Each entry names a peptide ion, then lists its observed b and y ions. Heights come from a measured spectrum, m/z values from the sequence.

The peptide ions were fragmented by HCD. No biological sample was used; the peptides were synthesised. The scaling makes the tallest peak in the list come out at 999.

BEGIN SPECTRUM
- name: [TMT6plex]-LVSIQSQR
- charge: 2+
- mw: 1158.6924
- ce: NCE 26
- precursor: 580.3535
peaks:
175.119 <779> <y1>
303.178 <70> <y2>
343.254 <839> <b1>
390.210 <90> <y3>
442.323 <559> <b2>
518.268 <100> <y4>
529.355 <270> <b3>
642.439 <400> <b4>
718.384 <559> <y6>
770.497 <629> <b5>
817.453 <999> <y7>
857.529 <240> <b6>
985.588 <380> <b7>
END SPECTRUM

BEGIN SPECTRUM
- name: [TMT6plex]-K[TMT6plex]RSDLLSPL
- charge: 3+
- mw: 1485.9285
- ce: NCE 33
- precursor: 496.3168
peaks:
132.102 <10> <y1>
229.155 <839> <y2>
316.187 <90> <y3>
473.298 <310> <b4^2>
529.840 <170> <b5^2>
586.382 <370> <b6^2>
629.898 <999> <b7^2>
END SPECTRUM

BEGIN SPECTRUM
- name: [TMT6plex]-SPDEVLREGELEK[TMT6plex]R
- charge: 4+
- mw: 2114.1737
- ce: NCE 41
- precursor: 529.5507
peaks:
175.119 <430> <y1>
266.692 <749> <y2^2>
317.202 <370> <b1>
387.755 <350> <y4^2>
453.603 <30> <y9^3>
480.787 <290> <y6^2>
486.626 <280> <y10^3>
513.793 <100> <b7^2>
529.282 <999> <b3>
529.640 <829> <y11^3>
532.377 <50> <y2>
545.309 <300> <y7^2>
600.334 <420> <y13^3>
606.825 <130> <b9^2>
647.695 <230> <b13^3>
658.325 <689> <b4>
671.346 <559> <b10^2>
679.901 <40> <y9^2>
727.888 <70> <b11^2>
757.393 <230> <b5>
792.409 <260> <b12^2>
870.477 <80> <b6>
899.997 <110> <y13^2>
END SPECTRUM

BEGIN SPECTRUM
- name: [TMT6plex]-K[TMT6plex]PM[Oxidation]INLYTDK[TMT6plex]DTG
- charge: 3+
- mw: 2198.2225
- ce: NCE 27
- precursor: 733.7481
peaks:
294.218 <511> <b1^2>
416.262 <89> <b3^2>
433.227 <67> <y6^2>
472.804 <333> <b4^2>
529.825 <555> <b5^2>
586.367 <999> <b6^2>
649.372 <755> <y4>
667.899 <977> <b7^2>
718.423 <311> <b8^2>
764.399 <244> <y5>
775.936 <910> <b9^2>
806.908 <355> <y12^2>
865.446 <666> <y6>
1028.510 <488> <y7>
1141.594 <178> <y8>
1255.637 <111> <y9>
END SPECTRUM

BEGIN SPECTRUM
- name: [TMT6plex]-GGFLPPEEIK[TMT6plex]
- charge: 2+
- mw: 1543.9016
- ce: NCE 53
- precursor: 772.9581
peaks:
287.192 <270> <b1>
344.213 <999> <b2>
376.276 <320> <y1>
489.360 <130> <y2>
491.282 <799> <b3>
604.366 <150> <b4>
618.402 <70> <y3>
747.445 <40> <y4>
844.498 <70> <y5>
941.551 <10> <y6>
END SPECTRUM

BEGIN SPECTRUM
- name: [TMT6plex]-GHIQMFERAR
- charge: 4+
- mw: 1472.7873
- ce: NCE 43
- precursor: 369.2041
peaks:
175.119 <450> <y1>
201.632 <80> <y3^2>
212.629 <60> <b2^2>
246.156 <220> <y2>
266.154 <20> <y4^2>
287.192 <999> <b1>
333.200 <30> <b4^2>
339.688 <30> <y5^2>
402.257 <10> <y3>
405.208 <40> <y6^2>
424.251 <549> <b2>
469.237 <20> <y7^2>
472.255 <30> <b6^2>
531.300 <10> <y4>
537.335 <60> <b3>
678.368 <20> <y5>
809.409 <10> <y6>
END SPECTRUM

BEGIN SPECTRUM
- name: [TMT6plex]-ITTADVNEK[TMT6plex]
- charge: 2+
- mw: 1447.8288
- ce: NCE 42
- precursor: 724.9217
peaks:
343.254 <809> <b1>
376.276 <719> <y1>
444.302 <430> <b2>
505.318 <300> <y2>
545.350 <260> <b3>
616.387 <140> <b4>
619.361 <430> <y3>
718.430 <430> <y4>
731.414 <999> <b5>
830.482 <150> <b6>
833.457 <140> <y5>
904.494 <110> <y6>
944.525 <100> <b7>
1005.541 <70> <y7>
1073.568 <50> <b8>
1106.589 <130> <y8>
END SPECTRUM

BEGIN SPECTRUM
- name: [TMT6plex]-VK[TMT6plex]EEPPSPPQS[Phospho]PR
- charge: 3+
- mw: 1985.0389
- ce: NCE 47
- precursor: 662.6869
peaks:
175.119 <569> <y1>
272.172 <999> <y2>
329.239 <260> <b1>
343.752 <120> <b2^2>
408.273 <450> <b3^2>
472.794 <659> <b4^2>
521.321 <629> <b5^2>
569.847 <30> <b6^2>
613.363 <160> <b7^2>
686.497 <100> <b2>
815.539 <140> <b3>
END SPECTRUM

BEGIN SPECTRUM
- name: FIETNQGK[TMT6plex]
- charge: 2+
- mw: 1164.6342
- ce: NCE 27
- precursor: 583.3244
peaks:
261.160 <390> <b2>
376.276 <290> <y1>
388.727 <90> <y5^2>
390.202 <280> <b3>
433.297 <999> <y2>
453.248 <200> <y6^2>
561.356 <340> <y3>
675.399 <410> <y4>
733.352 <90> <b6>
776.446 <450> <y5>
905.489 <450> <y6>
END SPECTRUM

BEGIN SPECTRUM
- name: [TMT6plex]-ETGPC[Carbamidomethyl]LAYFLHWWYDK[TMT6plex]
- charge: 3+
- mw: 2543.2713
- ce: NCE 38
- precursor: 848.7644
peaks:
359.213 <160> <b1>
376.276 <999> <y1>
460.260 <100> <b2>
491.303 <340> <y2>
517.282 <180> <b3>
582.295 <130> <y6^2>
654.366 <639> <y3>
759.884 <140> <b11^2>
774.365 <380> <b5>
840.445 <909> <y4>
852.924 <50> <b12^2>
887.449 <280> <b6>
958.487 <749> <b7>
1026.525 <599> <y5>
1093.540 <70> <y15^2>
1121.550 <400> <b8>
1163.583 <140> <y6>
1268.618 <290> <b9>
1276.668 <30> <y7>
1381.702 <240> <b10>
1423.736 <20> <y8>
END SPECTRUM

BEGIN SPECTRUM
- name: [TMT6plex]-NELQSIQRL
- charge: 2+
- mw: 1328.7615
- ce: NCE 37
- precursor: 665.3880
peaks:
132.102 <34> <y1>
288.203 <138> <y2>
344.213 <517> <b1>
416.262 <207> <y3>
473.256 <999> <b2>
529.346 <103> <y4>
586.340 <758> <b3>
599.841 <620> <b8^2>
616.378 <241> <y5>
714.398 <723> <b4>
744.436 <379> <y6>
801.430 <896> <b5>
857.520 <413> <y7>
914.514 <344> <b6>
986.563 <207> <y8>
1042.573 <207> <b7>
END SPECTRUM

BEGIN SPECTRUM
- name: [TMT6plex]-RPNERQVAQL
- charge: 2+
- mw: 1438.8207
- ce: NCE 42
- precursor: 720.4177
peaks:
132.102 <51> <y1>
260.160 <77> <y2>
386.271 <525> <b1>
441.759 <269> <b5^2>
505.788 <166> <b6^2>
555.323 <64> <b7^2>
590.841 <243> <b8^2>
597.367 <64> <b3>
654.870 <154> <b9^2>
714.426 <192> <y6>
726.410 <179> <b4>
1054.564 <999> <y9>
END SPECTRUM